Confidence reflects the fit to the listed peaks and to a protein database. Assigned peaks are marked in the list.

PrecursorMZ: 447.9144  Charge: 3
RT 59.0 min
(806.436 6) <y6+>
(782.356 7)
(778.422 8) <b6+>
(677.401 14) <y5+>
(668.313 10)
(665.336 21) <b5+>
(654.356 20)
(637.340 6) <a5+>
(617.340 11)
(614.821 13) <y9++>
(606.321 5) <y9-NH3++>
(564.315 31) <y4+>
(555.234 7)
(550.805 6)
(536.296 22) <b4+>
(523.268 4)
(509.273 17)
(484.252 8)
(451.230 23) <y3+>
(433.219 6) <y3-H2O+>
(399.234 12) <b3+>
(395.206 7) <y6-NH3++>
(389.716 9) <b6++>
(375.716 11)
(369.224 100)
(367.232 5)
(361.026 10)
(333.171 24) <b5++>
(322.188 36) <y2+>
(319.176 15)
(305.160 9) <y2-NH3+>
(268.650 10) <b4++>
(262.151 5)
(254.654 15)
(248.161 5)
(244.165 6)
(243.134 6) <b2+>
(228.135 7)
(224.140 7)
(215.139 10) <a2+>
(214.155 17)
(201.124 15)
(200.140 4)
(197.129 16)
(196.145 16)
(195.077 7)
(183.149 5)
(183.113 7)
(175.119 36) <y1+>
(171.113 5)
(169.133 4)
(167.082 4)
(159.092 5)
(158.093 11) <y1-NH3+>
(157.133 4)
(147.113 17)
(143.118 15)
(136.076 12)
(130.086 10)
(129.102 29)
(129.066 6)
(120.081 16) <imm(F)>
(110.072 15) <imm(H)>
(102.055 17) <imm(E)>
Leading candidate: LERHELIEFR
Confidence: 99%
Formula: C60H96N18O17 | Calculated mass: 1340.7201 Da | Precursor error: +1.0 ppm | Bond coverage: 9 of 9 | Protein: Clathrin heavy chain (DPMN_010657, A0A9D4N2J7) | Residues: 801-810 | Observed mass: 1340.721 Da

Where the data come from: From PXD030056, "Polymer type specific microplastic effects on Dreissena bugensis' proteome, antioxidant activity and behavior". This one is from Dreissena rostriformis bugensis. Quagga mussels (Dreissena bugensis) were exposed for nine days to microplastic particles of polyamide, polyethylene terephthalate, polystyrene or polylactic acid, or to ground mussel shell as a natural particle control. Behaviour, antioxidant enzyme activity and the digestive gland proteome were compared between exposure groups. Digestive gland lysed in urea/thiourea/CHAPS buffer, sonicated, reduced, alkylated and trypsin-digested in solution; nano-LC on PepMap C18 (50 cm) with 170 min gradient; Q Exactive HF-X data-dependent acquisition, top 15. Recorded for this sample: material: digestive gland. Protein cleavage by trypsin. Instrument for these spectra: Q Exactive HF-X.